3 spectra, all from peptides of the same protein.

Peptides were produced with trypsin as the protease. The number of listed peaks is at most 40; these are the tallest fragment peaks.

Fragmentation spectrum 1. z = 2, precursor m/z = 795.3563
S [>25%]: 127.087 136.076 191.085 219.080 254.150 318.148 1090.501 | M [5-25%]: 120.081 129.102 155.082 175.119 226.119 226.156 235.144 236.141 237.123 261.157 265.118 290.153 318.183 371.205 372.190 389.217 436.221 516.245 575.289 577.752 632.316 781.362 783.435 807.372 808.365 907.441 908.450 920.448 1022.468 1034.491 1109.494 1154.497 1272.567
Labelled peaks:
m/z 261.157: y2
m/z 389.217: y3
m/z 575.289: y4
m/z 632.316: y5
m/z 907.441: y7
m/z 1022.468: y8
m/z 1109.494: y9
m/z 1272.567: y10
m/z 219.080: b2
m/z 318.148: b3
m/z 129.102: y1-H2O
m/z 371.205: y3-H2O
m/z 372.190: y3-NH3
m/z 155.082: b2-CH4SO
m/z 254.150: b3-CH4SO
m/z 191.085: a2
m/z 290.153: a3
m/z 120.081: immonium F
m/z 136.076: immonium Y
Ranked matches:
1) M[+15.9949]AVYSDFQGWQNK 99%

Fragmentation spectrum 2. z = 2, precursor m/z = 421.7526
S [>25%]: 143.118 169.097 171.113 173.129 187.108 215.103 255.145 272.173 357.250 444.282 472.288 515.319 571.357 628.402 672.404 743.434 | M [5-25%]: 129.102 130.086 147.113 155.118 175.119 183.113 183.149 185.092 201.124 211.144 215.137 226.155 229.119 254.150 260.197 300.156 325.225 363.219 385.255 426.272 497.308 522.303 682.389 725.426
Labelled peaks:
m/z 147.113: y1
m/z 260.197: y2
m/z 357.250: y3
m/z 444.282: y4
m/z 515.319: y5
m/z 628.402: y6
m/z 743.434: y7
m/z 215.103: b2
m/z 129.102: y1-H2O
m/z 130.086: y1-NH3
m/z 426.272: y4-H2O
m/z 497.308: y5-H2O
m/z 725.426: y7-H2O
m/z 187.108: a2
m/z 183.149: internal PL-CO
m/z 185.092: internal SP
m/z 201.124: internal DL-CO
m/z 211.144: internal PL
m/z 229.119: internal DL
m/z 300.156: internal DLA
Ranked matches:
1) VDLASPLK 99%
Likely also present: VATVSLPR/2 at m/z 421.76, with b2 171.113, y1 175.119, y2 272.173, y3 385.255, y4 472.288, y5 571.357, y6 672.404

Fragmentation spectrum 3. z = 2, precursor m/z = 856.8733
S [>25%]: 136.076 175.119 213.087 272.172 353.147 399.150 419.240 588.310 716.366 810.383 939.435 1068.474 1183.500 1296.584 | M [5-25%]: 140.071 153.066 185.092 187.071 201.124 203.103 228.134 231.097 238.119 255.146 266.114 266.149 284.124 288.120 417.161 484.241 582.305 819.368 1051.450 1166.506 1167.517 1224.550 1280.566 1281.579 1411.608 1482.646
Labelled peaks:
m/z 175.119: y1
m/z 272.172: y2
m/z 419.240: y3
m/z 582.305: y4
m/z 810.383: y6
m/z 939.435: y7
m/z 1068.474: y8
m/z 1183.500: y9
m/z 1296.584: y10
m/z 1411.608: y11
m/z 1482.646: y12
m/z 231.097: b2
m/z 417.161: b4
m/z 255.146: y2-NH3
m/z 1051.450: y8-NH3
m/z 213.087: b2-H2O
m/z 284.124: b3-H2O
m/z 399.150: b4-H2O
m/z 203.103: a2
m/z 187.071: internal AD
m/z 288.120: internal TAD
m/z 136.076: immonium Y
Ranked matches:
1) ETADIDEENNYFPR 99%

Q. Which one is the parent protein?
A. Aminopeptidase (pepN, A0A918UL91, Echinicola pacifica).

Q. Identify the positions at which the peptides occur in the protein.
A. VDLASPLK (144-151), MAVYSDFQGWQNK (199-211), ETADIDEENNYFPR (712-725).

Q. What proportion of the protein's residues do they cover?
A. 35 of 758 residues covered (5%).